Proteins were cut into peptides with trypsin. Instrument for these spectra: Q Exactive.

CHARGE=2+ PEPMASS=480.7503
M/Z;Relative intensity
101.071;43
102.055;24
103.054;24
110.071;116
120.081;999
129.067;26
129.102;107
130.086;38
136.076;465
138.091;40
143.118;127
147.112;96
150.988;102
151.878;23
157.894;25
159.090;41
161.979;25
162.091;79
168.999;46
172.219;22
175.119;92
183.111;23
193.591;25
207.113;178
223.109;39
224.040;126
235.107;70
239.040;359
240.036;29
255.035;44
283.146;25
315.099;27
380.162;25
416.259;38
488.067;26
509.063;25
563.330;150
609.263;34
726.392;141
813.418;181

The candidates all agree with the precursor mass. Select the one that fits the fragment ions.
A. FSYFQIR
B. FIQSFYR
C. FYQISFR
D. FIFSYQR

Answer A: FSYFQIR. The matched b and y ions number 6 for A, 2 for B, 2 for C and 2 for D.

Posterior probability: 98%
Annotation: 175.119 y1, 416.259 y3, 563.330 y4, 726.392 y5, 813.418 y6, 235.107 b2, 380.162 b3-18, 207.113 a2, 101.071 imm. Q, 120.081 imm. F, 136.076 imm. Y